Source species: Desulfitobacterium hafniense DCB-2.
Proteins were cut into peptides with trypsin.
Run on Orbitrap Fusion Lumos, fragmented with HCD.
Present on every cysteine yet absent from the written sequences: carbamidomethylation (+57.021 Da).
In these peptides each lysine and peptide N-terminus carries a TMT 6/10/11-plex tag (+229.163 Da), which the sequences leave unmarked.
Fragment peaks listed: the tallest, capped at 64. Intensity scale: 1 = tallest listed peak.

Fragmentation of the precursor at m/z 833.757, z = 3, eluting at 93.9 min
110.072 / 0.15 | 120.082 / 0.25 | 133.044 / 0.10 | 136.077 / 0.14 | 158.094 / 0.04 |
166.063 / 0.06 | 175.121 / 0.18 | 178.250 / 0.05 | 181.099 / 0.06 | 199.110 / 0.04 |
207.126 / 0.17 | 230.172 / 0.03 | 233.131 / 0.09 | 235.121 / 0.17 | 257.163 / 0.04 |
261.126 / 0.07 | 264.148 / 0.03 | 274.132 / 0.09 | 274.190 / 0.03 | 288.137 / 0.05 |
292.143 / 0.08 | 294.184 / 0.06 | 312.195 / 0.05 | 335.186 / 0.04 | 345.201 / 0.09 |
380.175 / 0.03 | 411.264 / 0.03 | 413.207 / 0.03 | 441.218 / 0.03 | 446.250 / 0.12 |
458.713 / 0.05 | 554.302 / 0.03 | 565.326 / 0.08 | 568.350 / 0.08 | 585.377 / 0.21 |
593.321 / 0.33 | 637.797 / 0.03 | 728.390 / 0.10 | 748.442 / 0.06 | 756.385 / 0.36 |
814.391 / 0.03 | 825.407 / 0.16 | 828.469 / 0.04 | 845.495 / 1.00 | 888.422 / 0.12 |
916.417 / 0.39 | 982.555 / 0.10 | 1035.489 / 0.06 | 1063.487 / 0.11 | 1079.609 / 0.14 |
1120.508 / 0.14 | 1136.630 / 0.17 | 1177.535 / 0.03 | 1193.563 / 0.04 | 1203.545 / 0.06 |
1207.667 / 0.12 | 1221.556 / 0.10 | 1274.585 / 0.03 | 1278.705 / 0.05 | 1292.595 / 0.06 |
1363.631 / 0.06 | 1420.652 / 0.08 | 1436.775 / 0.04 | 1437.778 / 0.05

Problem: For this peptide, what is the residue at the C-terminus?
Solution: Residue: arginine (R).

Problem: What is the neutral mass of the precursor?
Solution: Result 2498.249 Da; calc: (m/z − 1.00728) × 3.

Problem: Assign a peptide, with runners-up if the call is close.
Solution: {"DTFYCFGTAAGPHPYPTIVR": "firm"}

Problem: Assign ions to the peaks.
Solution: y1 (175.121) | y2 (274.190) | y5 (585.377) | y6 (748.442) | y7 (845.495) | y8 (982.555) | y9 (1079.609) | y10 (1136.630) | y11 (1207.667) | y12 (1278.705) | y14 (1436.775) | b1 (345.201) | b2 (446.250) | b3 (593.321) | b4 (756.385) | b5 (916.417) | b6 (1063.487) | b7 (1120.508) | b8 (1221.556) | b9 (1292.595) | b10 (1363.631) | b11 (1420.652) | y1-NH3 (158.094) | y2-NH3 (257.163) | y5-NH3 (568.350) | y7-NH3 (828.469) | b8-H2O (1203.545) | b9-H2O (1274.585) | a3 (565.326) | a4 (728.390) | a5 (888.422) | a6 (1035.489) | a8 (1193.563) | int PT-H2O (181.099) | int PT (199.110) | int PH-CO (207.126) | int PY-CO (233.131) | int PH (235.121) | int PY (261.126) | int GPH (292.143) | int PTI-H2O (294.184) | int PTI (312.195) | int PTIV (411.264) | imm(H) (110.072) | imm(F) (120.082) | imm(C(cam)) (133.044) | imm(Y) (136.077) | tag ion (230.172) | y14 13C (1437.778)

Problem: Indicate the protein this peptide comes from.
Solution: Tryptophan synthase beta chain (trpB, B8FVH6), residues 190 to 209.

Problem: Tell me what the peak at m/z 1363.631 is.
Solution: Peak at m/z 1363.631, assigned b10: the first 10 residues (DTFYCFGTAA), charge 1+.